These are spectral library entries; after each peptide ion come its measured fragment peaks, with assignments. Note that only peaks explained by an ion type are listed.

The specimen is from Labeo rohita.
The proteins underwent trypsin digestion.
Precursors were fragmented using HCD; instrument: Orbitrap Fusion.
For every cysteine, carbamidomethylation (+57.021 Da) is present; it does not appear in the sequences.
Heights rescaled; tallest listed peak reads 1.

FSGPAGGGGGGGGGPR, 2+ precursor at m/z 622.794
120.079,0.646 "immonium F"
175.117,0.266 "y1"
207.111,0.081 "a2"
226.116,0.223 "internal-GPA"
274.117,0.099 "b3-H2O"
477.225,0.541 "y13(2+)"
505.740,0.307 "y14(2+)"
614.292,0.278 "y8"
671.317,0.240 "y9"
728.338,0.281 "y10"
785.358,1.000 "y11"
856.390,0.445 "y12"
1010.466,0.173 "y14"
Estimated probability: 99%

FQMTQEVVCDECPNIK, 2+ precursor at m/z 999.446
101.070,0.105 "immonium Q"
120.080,0.493 "immonium F"
129.101,0.135 "y1-H2O"
133.042,0.086 "immonium C(cam)"
259.107,0.173 "b2-NH3"
260.196,0.179 "y2"
276.132,1.000 "b2"
471.290,0.589 "y4"
631.325,0.248 "y5"
760.366,0.152 "y6"
875.388,0.161 "y7"
1035.416,0.678 "y8"
1134.481,0.654 "y9"
1233.554,0.397 "y10"
1362.608,0.367 "y11"
1473.638,0.166 "y12-NH3"
1591.703,0.152 "y13"
Estimated probability: 99%

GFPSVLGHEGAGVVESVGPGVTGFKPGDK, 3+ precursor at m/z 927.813
120.080,0.154 "immonium F"
129.101,0.210 "y1-H2O"
147.112,0.132 "y1"
177.101,0.282 "a2"
185.091,0.079 "internal-PS"
229.117,0.067 "internal-VE"
254.148,0.075 "internal-VGP"
283.174,0.153 "internal-KPG"
298.138,0.209 "internal-VES-H2O"
316.147,0.094 "internal-VES"
397.243,0.091 "internal-PSVL"
416.212,0.581 "y4"
425.235,0.224 "y8(2+)"
470.238,0.098 "b5-H2O"
474.756,0.085 "y9(2+)"
503.273,0.164 "y10(2+)"
544.308,0.115 "y5"
546.276,0.070 "b12-H2O(2+)"
551.796,0.457 "y11(2+)"
555.276,0.155 "b12(2+)"
580.305,0.493 "y12(2+)"
591.322,0.081 "internal-PSVLGH"
604.808,0.134 "b13(2+)"
673.355,0.120 "y14(2+)"
718.860,0.079 "b15(2+)"
748.401,0.244 "y7"
753.362,0.150 "b16-H2O(2+)"
762.367,0.076 "b16(2+)"
849.440,0.612 "y8"
859.778,0.252 "y27(3+)"
906.425,0.081 "b9-H2O"
948.519,0.067 "y9"
1005.521,0.240 "y10"
1052.507,0.109 "b11"
1062.520,0.119 "y22(2+)"
1091.037,0.138 "y23(2+)"
1102.582,0.715 "y11"
1109.529,0.189 "b12"
1110.557,0.097 "b24-H2O(2+)"
1147.594,0.128 "y24(2+)"
1159.603,1.000 "y12"
1208.597,0.342 "b13"
1258.664,0.108 "y13"
1259.668,0.109 "y13 isotope"
1289.658,0.218 "b14-H2O"
1307.663,0.174 "b14"
1345.698,0.203 "y14"
1436.719,0.104 "b15"
1474.755,0.132 "y15"
1505.724,0.091 "b16-H2O"
1622.817,0.113 "b17"
1679.832,0.122 "b18"
1680.828,0.150 "b18 isotope"
Estimated probability: 99%

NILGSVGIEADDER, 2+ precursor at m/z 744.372
129.101,0.045 "internal-VG-CO"
143.117,0.026 "internal-LG-CO"
157.096,0.024 "internal-VG"
171.111,0.027 "internal-LG"
175.118,0.100 "y1"
187.107,0.020 "internal-SV"
200.138,1.000 "a2"
228.133,0.528 "b2"
240.133,0.060 "internal-LGS-H2O"
258.143,0.051 "internal-LGS"
304.159,0.294 "y2"
313.222,0.020 "a3"
323.206,0.031 "b3-H2O"
324.190,0.020 "b3-NH3"
341.216,0.194 "b3"
371.229,0.023 "internal-ILGS"
398.238,0.039 "b4"
419.185,0.079 "y3"
467.256,0.049 "b5-H2O"
485.270,0.021 "b5"
534.211,0.037 "y4"
566.320,0.050 "b6-H2O"
584.330,0.019 "b6"
605.250,0.122 "y5"
734.291,0.248 "y6"
735.847,0.031 "parent-NH3(2+)"
847.370,0.105 "y7"
904.394,0.741 "y8"
1003.460,0.185 "y9"
1090.491,0.204 "y10"
1129.502,0.038 "y11-H2O"
1147.512,0.813 "y11"
1243.560,0.018 "y12-NH3"
1260.597,0.521 "y12"
Estimated probability: 99%